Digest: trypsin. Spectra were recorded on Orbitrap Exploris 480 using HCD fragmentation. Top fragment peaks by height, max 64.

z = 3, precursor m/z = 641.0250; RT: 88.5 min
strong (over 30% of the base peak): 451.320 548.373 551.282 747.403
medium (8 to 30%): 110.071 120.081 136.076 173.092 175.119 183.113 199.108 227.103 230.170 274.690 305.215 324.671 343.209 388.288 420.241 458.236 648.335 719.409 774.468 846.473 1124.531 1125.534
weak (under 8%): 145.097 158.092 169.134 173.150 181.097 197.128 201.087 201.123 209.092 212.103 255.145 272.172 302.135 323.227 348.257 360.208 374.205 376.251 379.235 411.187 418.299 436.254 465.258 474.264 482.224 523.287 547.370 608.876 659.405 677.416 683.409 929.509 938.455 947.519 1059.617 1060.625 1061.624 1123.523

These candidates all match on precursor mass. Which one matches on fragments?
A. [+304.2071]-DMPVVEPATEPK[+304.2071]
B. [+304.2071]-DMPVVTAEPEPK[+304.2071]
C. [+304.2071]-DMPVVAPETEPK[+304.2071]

Candidate B, [+304.2071]-DMPVVTAEPEPK[+304.2071]. Match counts for b and y ions: 9 for A, 11 for B and 9 for C.

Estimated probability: 0.99
Peak annotations:
m/z 548.373: y2
m/z 551.282: b2
m/z 747.403: b4
m/z 451.320: y1
m/z 420.241: b1
m/z 199.108: EP-28 internal
m/z 774.468: y4
m/z 274.690: y2^2
m/z 227.103: EP internal
m/z 305.215: intact tag
m/z 183.113: VT-18 internal
m/z 846.473: b5
m/z 719.409: a4
m/z 173.092: TA internal
m/z 648.335: b3
m/z 145.097: TA-28 internal
m/z 929.509: b6-18
m/z 659.405: y3-18
m/z 201.087: AE internal
m/z 169.134: PV-28 internal
m/z 201.123: VT internal
m/z 677.416: y3
m/z 209.092: EP-18 internal
m/z 523.287: a2
m/z 197.128: PV internal
m/z 302.135: TAE internal
m/z 947.519: b6